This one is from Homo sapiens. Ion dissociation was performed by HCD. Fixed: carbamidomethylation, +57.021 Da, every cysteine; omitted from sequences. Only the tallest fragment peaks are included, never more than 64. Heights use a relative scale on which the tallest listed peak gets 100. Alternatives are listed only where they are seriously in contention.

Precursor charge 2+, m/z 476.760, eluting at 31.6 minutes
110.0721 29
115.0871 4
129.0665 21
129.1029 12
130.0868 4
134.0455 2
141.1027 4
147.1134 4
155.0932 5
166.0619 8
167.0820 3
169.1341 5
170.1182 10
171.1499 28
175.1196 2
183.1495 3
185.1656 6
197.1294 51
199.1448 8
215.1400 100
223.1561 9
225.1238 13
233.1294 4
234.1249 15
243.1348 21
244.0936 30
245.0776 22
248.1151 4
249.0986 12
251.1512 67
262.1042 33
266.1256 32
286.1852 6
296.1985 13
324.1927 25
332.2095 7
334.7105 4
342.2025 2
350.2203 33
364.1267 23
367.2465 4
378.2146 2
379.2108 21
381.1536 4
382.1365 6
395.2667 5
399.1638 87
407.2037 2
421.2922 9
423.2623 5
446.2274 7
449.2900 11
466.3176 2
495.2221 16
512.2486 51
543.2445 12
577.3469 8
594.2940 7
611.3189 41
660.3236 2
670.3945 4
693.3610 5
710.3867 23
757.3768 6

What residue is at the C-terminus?
Aspartate, symbol D.

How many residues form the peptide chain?
8 amino acid residues.

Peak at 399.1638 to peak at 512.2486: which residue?
Subtraction gives 113.0848, which matches the residue mass of leucine or isoleucine (L/I) (113.0841).

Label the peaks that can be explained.
134.05 is y1, 262.10 is y2, 399.16 is y3, 512.25 is y4, 611.32 is y5, 710.39 is y6, 243.13 is b2, 342.20 is b3, 244.09 is y2-18, 245.08 is y2-17, 381.15 is y3-18, 382.14 is y3-17, 495.22 is y4-17, 248.12 is y4-17^2+, 594.29 is y5-17, 693.36 is y6-17, 225.12 is b2-18, 324.19 is b3-18, 423.26 is b4-18, 215.14 is a2, 171.15 is internal-VV-28, 199.14 is internal-VV, 223.16 is internal-IH-28, 251.15 is internal-IH, 266.13 is internal-HQ, 350.22 is internal-VIH, 379.21 is internal-IHQ, 449.29 is internal-VVIH, 110.07 is immonium H

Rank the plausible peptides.
EIVVIHQD, 0.99

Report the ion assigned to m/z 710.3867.
The ion observed at m/z 710.3867 is y6. It represents the last 6 residues (VVIHQD), charge 1+.

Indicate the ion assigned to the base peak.
mz=215.1400; ion=a2; description=the first 2 residues (EI), charge 1+, minus CO